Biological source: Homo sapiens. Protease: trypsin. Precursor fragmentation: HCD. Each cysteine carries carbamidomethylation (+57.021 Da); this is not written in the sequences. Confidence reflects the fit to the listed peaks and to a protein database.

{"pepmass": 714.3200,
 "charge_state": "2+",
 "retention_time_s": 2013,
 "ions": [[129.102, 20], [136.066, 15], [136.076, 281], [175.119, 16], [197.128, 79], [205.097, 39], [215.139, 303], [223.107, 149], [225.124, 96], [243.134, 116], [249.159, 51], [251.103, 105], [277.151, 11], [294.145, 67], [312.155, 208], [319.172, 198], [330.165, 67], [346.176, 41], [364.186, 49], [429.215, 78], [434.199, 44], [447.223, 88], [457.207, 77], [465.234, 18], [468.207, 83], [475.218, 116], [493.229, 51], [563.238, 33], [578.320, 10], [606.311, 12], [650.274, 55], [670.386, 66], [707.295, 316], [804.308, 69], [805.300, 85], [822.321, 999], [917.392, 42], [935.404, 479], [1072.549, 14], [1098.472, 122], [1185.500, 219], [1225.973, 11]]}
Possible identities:
1. ELSYLN[Deamidated]GSEDSGR - near certain, 99%
Modifications: deamidation on N6; Molecular formula: C58H90N16O26; Calculated monoisotopic mass: 1426.6212 Da; Precursor mass error: +3.0 ppm; Matched intensity: 88%; Bond coverage: 10 of 12; From protein: KH domain-containing, RNA-binding, signal transduction-associated protein 2 (KHDRBS2, Q5VWX1); Protein positions: 174-186; Species: Homo sapiens; Measured neutral mass: 1426.625 Da
Peak assignments: Imm-Y at 136.076 | y1 at 175.119 | a2 at 215.139 | internal-SY-CO at 223.107 | b2-H2O at 225.124 | b2 at 243.134 | internal-SY at 251.103 | b3-H2O at 312.155 | y3 at 319.172 | b3 at 330.165 | internal-LSY-H2O at 346.176 | internal-LSY at 364.186 | y4 at 434.199 | a4 at 465.234 | y9++ at 468.207 | b4-H2O at 475.218 | b4 at 493.229 | y5 at 563.238 | a5 at 578.320 | b5 at 606.311 | y6 at 650.274 | y7 at 707.295 | y8-H2O at 804.308 | y8-NH3 at 805.300 | y8 at 822.321 | y9-H2O at 917.392 | y9 at 935.404 | y10 at 1098.472 | y11 at 1185.500